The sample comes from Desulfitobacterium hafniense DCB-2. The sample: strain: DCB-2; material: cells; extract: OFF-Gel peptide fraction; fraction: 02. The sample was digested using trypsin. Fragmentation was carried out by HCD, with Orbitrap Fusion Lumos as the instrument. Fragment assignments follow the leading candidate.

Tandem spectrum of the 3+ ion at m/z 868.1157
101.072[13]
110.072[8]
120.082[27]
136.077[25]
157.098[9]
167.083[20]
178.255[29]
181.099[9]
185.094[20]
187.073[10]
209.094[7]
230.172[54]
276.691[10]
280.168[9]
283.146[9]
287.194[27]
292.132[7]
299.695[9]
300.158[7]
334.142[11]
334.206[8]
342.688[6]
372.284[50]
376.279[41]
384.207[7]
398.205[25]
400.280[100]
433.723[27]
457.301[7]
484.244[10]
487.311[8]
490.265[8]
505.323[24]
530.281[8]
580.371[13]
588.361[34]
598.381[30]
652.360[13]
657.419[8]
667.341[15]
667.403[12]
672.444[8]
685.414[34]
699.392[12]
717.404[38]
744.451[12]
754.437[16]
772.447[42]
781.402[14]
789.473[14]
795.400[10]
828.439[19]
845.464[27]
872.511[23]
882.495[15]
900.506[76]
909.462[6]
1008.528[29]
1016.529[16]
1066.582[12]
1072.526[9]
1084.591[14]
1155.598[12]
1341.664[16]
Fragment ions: y1 at 376.279 | y2 at 505.323 | y3 at 652.360 | y4 at 781.402 | y5 at 909.462 | y6 at 1072.526 | b1 at 287.194 | b2 at 400.280 | b4 at 598.381 | b5 at 685.414 | b6 at 772.447 | b7 at 900.506 | b9 at 1084.591 | y2-H2O at 487.311 | y3-CH4SO at 588.361 | y4-CH4SO at 717.404 | y5-CH4SO at 845.464 | y6-CH4SO at 1008.528 | y7-CH4SO at 1155.598 | y9-CH4SO at 1341.664 | b4-H2O at 580.371 | b5-H2O at 667.403 | b6-H2O at 754.437 | b7-H2O at 882.495 | b9-H2O at 1066.582 | a2 at 372.284 | a5 at 657.419 | a6 at 744.451 | a7 at 872.511 | int. PS-CO at 157.098 | int. PS-H2O at 167.083 | int. PS at 185.094 | int. GE at 187.073 | int. YQ at 292.132 | int. IGE at 300.158 | int. GEF at 334.142 | int. PSIGE at 484.244 | immonium Q at 101.072 | immonium F at 120.082 | immonium Y at 136.077 | cleaved tag at 230.172
Potential peptides:
1. (+229.16)-GIPTSSQPSIGEFYQEM(+15.99)EK(+229.16) (high)
Mods: a TMT 6/10/11-plex tag on the N-terminus, oxidation on M17 and a TMT 6/10/11-plex tag on K19; Share of listed intensity explained: 77%; Bonds covered: 13 of 18; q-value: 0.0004; Protein: DegV family protein (Dhaf_2385, B8FTI0); Protein positions: 55-73; Species: Desulfitobacterium hafniense; Measured neutral mass: 2601.325 Da; Residues whose order the peaks leave open: P3-T4, P8-S9, I10-F13